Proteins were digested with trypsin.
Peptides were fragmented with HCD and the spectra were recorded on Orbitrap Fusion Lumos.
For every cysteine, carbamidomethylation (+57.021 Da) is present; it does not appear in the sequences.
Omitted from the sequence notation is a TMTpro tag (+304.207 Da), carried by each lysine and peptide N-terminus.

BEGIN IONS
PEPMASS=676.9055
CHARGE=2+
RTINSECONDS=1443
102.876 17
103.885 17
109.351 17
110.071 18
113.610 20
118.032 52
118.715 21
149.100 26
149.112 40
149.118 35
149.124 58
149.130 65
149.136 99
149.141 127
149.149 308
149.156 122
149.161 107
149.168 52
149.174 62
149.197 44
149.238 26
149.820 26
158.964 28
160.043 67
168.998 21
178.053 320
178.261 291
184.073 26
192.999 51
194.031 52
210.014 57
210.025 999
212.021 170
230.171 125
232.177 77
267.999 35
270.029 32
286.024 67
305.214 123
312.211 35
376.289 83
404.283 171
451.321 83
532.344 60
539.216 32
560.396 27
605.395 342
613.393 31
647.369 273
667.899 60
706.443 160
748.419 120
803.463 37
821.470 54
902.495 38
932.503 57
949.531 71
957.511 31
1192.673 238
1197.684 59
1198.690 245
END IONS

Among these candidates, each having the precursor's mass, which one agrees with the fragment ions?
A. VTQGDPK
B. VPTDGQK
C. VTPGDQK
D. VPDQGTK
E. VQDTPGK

Choice E (VQDTPGK). b and y ions matched to peaks: 4 for A, 4 for B, 4 for C, 4 for D and 10 for E.

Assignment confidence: very high
Labelled peaks: 451.321 -> y1 | 605.395 -> y3 | 706.443 -> y4 | 821.470 -> y5 | 949.531 -> y6 | 404.283 -> b1 | 532.344 -> b2 | 647.369 -> b3 | 748.419 -> b4 | 902.495 -> b6 | 803.463 -> y5-18 | 932.503 -> y6-17 | 376.289 -> a1 | 667.899 -> parent-18(2+) | 305.214 -> cleaved tag